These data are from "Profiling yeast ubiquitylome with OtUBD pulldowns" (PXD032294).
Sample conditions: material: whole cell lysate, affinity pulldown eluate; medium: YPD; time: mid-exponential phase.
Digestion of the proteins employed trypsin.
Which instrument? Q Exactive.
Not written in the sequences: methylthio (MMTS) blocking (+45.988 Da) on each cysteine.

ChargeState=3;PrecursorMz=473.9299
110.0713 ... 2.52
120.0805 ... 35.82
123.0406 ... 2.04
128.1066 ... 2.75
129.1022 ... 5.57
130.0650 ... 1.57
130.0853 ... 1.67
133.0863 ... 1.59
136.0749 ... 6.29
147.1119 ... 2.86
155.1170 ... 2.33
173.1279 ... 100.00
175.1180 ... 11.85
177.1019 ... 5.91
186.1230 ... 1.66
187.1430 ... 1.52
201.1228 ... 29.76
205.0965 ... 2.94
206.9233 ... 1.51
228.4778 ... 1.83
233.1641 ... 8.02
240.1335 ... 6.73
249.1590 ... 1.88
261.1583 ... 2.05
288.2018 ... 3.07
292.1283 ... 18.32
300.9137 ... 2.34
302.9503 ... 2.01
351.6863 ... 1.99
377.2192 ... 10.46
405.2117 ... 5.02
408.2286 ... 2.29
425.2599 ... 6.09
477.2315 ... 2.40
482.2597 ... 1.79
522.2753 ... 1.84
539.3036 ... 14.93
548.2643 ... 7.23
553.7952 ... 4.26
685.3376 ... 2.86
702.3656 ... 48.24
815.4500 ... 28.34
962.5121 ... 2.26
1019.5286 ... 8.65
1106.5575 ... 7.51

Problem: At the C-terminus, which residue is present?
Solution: Arginine (R)

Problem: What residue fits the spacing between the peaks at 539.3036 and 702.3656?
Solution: Spacing 163.0620 -> tyrosine (Y), residue mass 163.0633.

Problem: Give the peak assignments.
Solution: 175.12 -> y1 | 288.20 -> y2 | 425.26 -> y3 | 539.30 -> y4 | 702.37 -> y5 | 351.69 -> y5++ | 815.45 -> y6 | 408.23 -> y6++ | 962.51 -> y7 | 1019.53 -> y8 | 201.12 -> b2 | 522.28 -> y4-NH3 | 685.34 -> y5-NH3 | 173.13 -> a2 | 177.10 -> GF-CO internal | 205.10 -> GF internal | 233.16 -> FI-CO internal | 261.16 -> FI internal | 292.13 -> SGF internal | 405.21 -> LSGF internal | 110.07 -> Imm-H | 120.08 -> Imm-F | 136.07 -> Imm-Y

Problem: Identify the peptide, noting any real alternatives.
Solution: {"SLLSGFIYNHLR": "99%"}

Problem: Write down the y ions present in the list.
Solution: y1, y2, y3, y4, y5, y6, y7 and y8.

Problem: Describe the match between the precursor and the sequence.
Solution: From the calculated m/z, 473.9296, an error of +0.6 ppm follows.

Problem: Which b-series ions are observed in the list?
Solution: b2.

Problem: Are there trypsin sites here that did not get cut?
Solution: Count: 0.